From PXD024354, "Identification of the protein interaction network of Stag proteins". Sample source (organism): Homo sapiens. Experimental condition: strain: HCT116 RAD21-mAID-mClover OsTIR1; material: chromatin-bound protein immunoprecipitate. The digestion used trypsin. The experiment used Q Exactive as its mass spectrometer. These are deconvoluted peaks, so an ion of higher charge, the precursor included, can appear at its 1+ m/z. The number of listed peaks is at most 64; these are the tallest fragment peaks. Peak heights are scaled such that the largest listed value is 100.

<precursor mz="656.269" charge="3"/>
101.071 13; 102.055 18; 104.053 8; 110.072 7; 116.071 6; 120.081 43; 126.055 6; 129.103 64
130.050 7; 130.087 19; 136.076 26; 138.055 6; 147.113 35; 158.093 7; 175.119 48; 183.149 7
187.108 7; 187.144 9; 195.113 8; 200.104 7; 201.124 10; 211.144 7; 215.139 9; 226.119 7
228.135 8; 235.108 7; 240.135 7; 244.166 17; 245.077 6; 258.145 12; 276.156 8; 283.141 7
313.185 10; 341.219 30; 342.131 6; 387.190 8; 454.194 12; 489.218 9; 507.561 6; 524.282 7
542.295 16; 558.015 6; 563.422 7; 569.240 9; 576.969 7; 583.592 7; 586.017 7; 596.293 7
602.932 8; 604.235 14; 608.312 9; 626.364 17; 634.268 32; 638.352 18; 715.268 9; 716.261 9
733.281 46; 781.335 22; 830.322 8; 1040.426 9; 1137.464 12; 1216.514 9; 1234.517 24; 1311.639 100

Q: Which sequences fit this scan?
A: KNDMDEPPSGDFGGDEEK
Reliability: 99%
Also possible: n/a

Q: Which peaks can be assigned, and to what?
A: 102.055 immonium E | 104.053 immonium M | 120.081 immonium F | 129.103 y1-H2O | 130.087 y1-NH3 | 147.113 y1 | 226.119 b2-NH3 | 258.145 y2-H2O | 276.156 y2 | 342.131 DEP internal | 387.190 y3-H2O | 454.194 PPSGD internal | 489.218 b4 | 569.240 y11++ | 604.235 b5 | 634.268 y6 | 715.268 b6-H2O | 716.261 b6-NH3 | 733.281 b6 | 781.335 y7 | 830.322 b7 | 1040.426 y10 | 1137.464 y11 | 1216.514 y12-H2O | 1234.517 y12

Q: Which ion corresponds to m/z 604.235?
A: The annotation at m/z 604.235 is b5, which stands for the first 5 residues (KNDMD), charge 1+.